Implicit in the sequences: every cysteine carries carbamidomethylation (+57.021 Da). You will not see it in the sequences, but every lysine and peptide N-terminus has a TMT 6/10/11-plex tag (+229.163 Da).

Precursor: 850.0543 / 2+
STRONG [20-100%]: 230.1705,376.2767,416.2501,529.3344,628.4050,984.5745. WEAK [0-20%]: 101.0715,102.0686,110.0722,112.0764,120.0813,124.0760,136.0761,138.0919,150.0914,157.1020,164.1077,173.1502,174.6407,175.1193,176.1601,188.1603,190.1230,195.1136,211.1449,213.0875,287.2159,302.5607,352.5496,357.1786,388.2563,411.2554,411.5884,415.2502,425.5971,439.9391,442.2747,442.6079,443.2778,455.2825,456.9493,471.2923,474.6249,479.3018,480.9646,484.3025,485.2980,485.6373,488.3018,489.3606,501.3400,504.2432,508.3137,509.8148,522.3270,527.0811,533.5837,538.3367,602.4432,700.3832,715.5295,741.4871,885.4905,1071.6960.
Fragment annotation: 376.2767 [y1] | 489.3606 [y2] | 602.4432 [y3] | 715.5295 [y4] | 1071.6960 [y7] | 416.2501 [b1] | 529.3344 [b2] | 628.4050 [b3] | 741.4871 [b4] | 984.5745 [b6] | 388.2563 [a1] | 501.3400 [a2] | 357.1786 [LQD internal] | 101.0715 [imm(Q)] | 230.1705 [cleaved tag]
Sequence: WIVLQDILLK (near certain, 99%)
Modified residues: only the fixed ones; Error: +5.3 ppm; Share of listed intensity explained: 52%; Cleavages seen: 8 of 9; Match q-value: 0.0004; Organism: Mus musculus; Neutral mass: 1698.094 Da

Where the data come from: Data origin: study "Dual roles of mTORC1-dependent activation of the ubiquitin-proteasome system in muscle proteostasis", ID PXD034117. Sample source (organism): Mus musculus. Proteins were digested with trypsin. Mass spectrometer: Q Exactive HF.